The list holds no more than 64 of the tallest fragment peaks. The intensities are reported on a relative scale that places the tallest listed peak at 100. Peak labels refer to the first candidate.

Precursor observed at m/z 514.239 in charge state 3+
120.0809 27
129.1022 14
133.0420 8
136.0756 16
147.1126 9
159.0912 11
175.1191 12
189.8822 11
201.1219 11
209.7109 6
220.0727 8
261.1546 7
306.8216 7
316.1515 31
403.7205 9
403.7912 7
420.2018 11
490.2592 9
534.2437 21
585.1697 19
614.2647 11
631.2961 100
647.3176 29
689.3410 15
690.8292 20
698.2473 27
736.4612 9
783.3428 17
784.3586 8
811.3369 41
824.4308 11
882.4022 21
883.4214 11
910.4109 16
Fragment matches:
175.1191 y1+
420.2018 y3+
534.2437 y4+
631.2961 y5+
316.1515 y5++
647.3176 y10++
690.8292 y11++
585.1697 b4+
698.2473 b5+
811.3369 b6+
910.4109 b7+
614.2647 y5-NH3+
133.0420 a1+
220.0727 a2+
783.3428 a6+
159.0912 W immonium
Top candidate: C(cam)SWEILVPNMNR and a sodium ion in place of a proton (+21.982 Da), position not fixed by the fragments
Confidence in the match: 90%
Protein match: Scavenger receptor cysteine-rich domain-containing protein DMBT1 (Dmbt1, Q60997)

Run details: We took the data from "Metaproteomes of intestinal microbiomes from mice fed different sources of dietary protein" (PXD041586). Study of how the source of dietary protein changes gut microbiota composition and function in mice, using metaproteomics of fecal samples. Conventional and germ-free C57BL/6J mice were fed a series of defined diets (soy, casein, brown rice, yeast, pea, egg white protein at 20% or 40%) for one week each, with feces collected at the end of each week. Digestion: trypsin. Acquisition: HCD on Q Exactive HF.